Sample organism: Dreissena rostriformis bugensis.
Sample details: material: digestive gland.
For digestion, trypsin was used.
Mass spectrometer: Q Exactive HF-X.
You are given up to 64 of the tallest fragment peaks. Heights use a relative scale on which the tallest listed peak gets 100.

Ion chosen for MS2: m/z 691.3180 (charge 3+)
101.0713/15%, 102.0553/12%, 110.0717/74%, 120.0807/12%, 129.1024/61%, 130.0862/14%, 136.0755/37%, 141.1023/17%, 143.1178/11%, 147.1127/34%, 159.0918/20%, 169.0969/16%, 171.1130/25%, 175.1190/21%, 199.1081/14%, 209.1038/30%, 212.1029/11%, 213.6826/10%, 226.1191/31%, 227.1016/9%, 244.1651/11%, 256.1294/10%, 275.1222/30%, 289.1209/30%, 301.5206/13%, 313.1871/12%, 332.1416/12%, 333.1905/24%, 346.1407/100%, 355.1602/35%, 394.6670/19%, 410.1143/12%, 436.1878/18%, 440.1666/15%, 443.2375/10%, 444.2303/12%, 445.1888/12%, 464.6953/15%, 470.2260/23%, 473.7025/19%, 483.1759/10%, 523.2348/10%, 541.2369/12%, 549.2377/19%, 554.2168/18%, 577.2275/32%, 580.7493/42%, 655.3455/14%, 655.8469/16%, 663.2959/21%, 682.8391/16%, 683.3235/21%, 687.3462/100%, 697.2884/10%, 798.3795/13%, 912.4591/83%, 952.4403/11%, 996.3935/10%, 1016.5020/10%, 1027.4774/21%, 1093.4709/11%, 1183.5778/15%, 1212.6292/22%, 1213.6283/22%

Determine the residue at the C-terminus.
Residue: lysine (K).

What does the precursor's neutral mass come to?
By the relation M = (m/z − 1.00728) × 3, M is 2070.932 Da.

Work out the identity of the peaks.
101.0713 is Imm-Q | 102.0553 is Imm-E | 110.0717 is Imm-H | 129.1024 is y1-H2O | 130.0862 is y1-NH3 | 147.1127 is y1 | 159.0918 is Imm-W | 171.1130 is int. PT-CO | 199.1081 is int. PT | 209.1038 is b2 | 212.1029 is int. NP | 226.1191 is int. PQ | 227.1016 is int. PE | 256.1294 is int. PTG | 289.1209 is b5++ | 333.1905 is y2 | 346.1407 is b6++ | 355.1602 is int. QPE | 394.6670 is b7++ | 436.1878 is b8-H2O++ | 440.1666 is b4 | 443.2375 is y3-H2O | 444.2303 is y3-NH3 | 445.1888 is b8++ | 464.6953 is b9-H2O++ | 470.2260 is int. PTGVD | 473.7025 is b9++ | 483.1759 is int. C(+57.02)AHN | 523.2348 is b10++ | 541.2369 is int. PEQW | 549.2377 is a5 | 577.2275 is b5 | 580.7493 is b11++ | 687.3462 is y5 | 798.3795 is y6-NH3 | 912.4591 is y7 | 1027.4774 is y8 | 1183.5778 is y10

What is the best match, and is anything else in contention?
HAC(+57.02)AHNPTGVDPQPEQWK (very strong)

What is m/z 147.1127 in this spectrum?
The identity of the m/z 147.1127 peak is y1: the last residue (K), charge 1+.